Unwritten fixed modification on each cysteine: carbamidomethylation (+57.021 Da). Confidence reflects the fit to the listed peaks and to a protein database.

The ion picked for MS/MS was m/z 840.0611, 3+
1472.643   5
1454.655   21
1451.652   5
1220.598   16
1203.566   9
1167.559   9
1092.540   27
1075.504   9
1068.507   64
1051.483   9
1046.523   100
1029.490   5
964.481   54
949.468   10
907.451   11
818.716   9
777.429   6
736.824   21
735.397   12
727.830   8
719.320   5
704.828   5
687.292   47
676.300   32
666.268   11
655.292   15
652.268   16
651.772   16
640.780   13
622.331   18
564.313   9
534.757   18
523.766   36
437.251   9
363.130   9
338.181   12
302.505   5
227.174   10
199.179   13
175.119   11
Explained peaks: 523.766 y10++, 564.313 y5, 651.772 b11++, 652.268 b11++ isotope, 687.292 b12++, 736.824 b13++, 777.429 y7, 949.468 y9, 1029.490 y10-NH3, 1046.523 y10, 1472.643 b13
Putative peptide: SVEM[Oxidation]HHEALTEAVPGDNVGFNVK + a sodium ion in place of a proton (+21.982 Da) (site open), tentative
Precursor neutral mass: 2517.161 Da

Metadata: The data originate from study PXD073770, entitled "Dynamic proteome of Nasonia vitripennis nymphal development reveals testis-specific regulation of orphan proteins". The sample was obtained from Nasonia vitripennis. The enzyme used for digestion was trypsin. MS instrument: Q Exactive HF.